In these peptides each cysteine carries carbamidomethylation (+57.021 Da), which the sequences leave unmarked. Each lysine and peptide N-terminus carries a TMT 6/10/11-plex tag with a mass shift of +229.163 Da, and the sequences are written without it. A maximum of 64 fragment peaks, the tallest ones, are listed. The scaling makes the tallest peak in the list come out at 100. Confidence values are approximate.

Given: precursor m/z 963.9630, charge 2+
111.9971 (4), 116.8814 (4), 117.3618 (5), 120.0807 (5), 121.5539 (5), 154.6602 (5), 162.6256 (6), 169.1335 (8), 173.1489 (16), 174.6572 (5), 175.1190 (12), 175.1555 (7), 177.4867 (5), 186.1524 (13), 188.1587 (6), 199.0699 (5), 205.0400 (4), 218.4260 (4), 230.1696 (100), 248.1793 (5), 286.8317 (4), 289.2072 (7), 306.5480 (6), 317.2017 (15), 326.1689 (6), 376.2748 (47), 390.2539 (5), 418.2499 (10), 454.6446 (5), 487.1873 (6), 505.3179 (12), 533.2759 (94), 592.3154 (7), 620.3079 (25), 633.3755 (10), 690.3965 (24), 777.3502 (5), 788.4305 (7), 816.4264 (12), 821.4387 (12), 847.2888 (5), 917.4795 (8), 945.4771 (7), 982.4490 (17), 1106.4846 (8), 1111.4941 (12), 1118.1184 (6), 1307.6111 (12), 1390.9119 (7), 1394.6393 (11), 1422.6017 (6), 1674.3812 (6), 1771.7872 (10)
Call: not identified
Precursor neutral mass: 1925.911 Da

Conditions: Species: Homo sapiens. Sample conditions: strain: HuCCT1; material: biliary tract cancer cells; extract: whole proteome. Proteins were subjected to digestion with trypsin. Data were collected on Q Exactive.